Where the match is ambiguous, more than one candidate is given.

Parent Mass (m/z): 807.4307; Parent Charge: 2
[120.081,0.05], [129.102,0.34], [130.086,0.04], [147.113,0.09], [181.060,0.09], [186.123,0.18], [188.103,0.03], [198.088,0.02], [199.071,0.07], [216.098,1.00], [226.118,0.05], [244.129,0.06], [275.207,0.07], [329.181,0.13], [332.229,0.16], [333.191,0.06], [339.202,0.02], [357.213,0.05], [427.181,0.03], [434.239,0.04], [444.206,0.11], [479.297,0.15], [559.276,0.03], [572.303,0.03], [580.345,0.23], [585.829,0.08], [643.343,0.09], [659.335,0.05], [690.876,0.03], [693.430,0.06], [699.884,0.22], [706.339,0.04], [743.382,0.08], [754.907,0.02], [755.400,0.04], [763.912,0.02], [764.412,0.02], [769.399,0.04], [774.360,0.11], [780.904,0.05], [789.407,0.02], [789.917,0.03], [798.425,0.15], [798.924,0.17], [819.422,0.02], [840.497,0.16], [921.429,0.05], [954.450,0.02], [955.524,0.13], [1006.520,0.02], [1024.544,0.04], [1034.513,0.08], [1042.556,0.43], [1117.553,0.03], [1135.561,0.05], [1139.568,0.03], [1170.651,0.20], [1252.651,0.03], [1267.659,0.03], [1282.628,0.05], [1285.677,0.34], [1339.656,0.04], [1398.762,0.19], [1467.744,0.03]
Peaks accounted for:
m/z 120.081: imm F
m/z 129.102: y1-H2O
m/z 130.086: y1-NH3
m/z 147.113: y1
m/z 186.123: int. GK
m/z 188.103: a2
m/z 198.088: b2-H2O
m/z 199.071: b2-NH3
m/z 216.098: b2
m/z 244.129: int. DK
m/z 275.207: y2
m/z 329.181: b3
m/z 332.229: y3
m/z 333.191: int. FGK
m/z 357.213: int. IDK
m/z 427.181: b4-NH3
m/z 434.239: int. TFGK
m/z 444.206: b4
m/z 479.297: y4
m/z 559.276: b10-H2O²⁺
m/z 572.303: b5
m/z 580.345: y5
m/z 585.829: y10²⁺
m/z 643.343: y11²⁺
m/z 659.335: b6
m/z 690.876: y12-H2O²⁺
m/z 693.430: y6
m/z 699.884: y12²⁺
m/z 754.907: y13-H2O²⁺
m/z 755.400: y13-NH3²⁺
m/z 763.912: y13²⁺
m/z 764.412: y13²⁺+i
m/z 774.360: b7
m/z 798.425: p-H2O²⁺
m/z 798.924: p-H2O²⁺+i
m/z 840.497: y7
m/z 921.429: b8
m/z 955.524: y8
m/z 1006.520: a9
m/z 1024.544: y9-H2O
m/z 1034.513: b9
m/z 1042.556: y9
m/z 1117.553: b10-H2O
m/z 1135.561: b10
m/z 1170.651: y10
m/z 1267.659: y11-H2O
m/z 1282.628: b11
m/z 1285.677: y11
m/z 1339.656: b12
m/z 1398.762: y12
m/z 1467.744: b13
ID: SQIDKSDFITFGKK (confidence 0.99)
Mods: none; Calculated mass: 1612.8461 Da; Precursor error: +0.5 ppm; Bond coverage: 13 of 13; Neutral mass: 1612.847 Da

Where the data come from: Organism: Homo sapiens. The method of fragmentation was HCD.